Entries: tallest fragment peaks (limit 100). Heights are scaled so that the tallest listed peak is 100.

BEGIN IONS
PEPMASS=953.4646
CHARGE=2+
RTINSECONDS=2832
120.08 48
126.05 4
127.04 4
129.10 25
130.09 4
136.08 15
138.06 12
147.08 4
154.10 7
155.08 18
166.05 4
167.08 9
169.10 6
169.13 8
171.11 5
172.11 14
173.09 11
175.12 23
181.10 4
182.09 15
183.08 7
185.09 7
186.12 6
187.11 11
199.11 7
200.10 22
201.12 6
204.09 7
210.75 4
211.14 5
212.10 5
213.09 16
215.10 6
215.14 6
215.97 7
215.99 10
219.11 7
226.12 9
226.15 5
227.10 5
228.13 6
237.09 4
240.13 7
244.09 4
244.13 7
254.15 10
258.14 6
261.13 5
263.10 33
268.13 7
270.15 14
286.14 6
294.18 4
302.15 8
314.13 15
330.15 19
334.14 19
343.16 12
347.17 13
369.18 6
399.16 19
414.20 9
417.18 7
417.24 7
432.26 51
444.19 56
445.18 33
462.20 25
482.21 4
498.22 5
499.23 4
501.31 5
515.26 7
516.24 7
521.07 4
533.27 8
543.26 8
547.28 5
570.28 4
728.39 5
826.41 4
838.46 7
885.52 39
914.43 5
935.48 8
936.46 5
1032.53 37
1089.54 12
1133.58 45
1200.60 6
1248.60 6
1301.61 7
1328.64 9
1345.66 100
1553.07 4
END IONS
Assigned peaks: y13+ (1345.66); b4-H2O+ (444.19); y4+ (432.26); F immonium (120.08); y11+ (1133.58); y10+ (1032.53); b4-NH3+ (445.18); internal FD (263.10); b4+ (462.20); y1+ (175.12); b2+ (200.10); internal AFD (334.14); b3-NH3+ (330.15); internal PD (213.09); b2-H2O+ (182.09); internal PDT (314.13); a2+ (172.11); b3+ (347.17); internal SV (187.11); y13-NH3+ (1328.64); internal PS-H2O (167.08); y9+ (935.48); b5-H2O+ (543.26); internal TP (199.11); b2-NH3+ (183.08); internal TPS-H2O (268.13); internal PS (185.09); internal AF (219.11); internal DV (215.10); internal SV-H2O (169.10); internal TPS (286.14); y12+ (1248.60); internal TV (201.12); internal PDTPS (498.22); y5+ (547.28); internal VA (171.11); internal TP-H2O (181.10)
Likeliest peptide: QAFDVPDTPSTTVDSVAR (confidence 0.99)
Modifications: none
Calculated mass: 1904.9116 Da
Precursor error: +1.6 ppm
Stretches of unproven order: Q1-A2, S10-V13, S15-A17

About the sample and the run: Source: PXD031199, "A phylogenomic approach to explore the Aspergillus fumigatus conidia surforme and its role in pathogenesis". Sample details: material: conidial surface peptides (trypsin shaving); medium: potato dextrose agar. enzyme=trypsin. Data were collected on Q Exactive HF.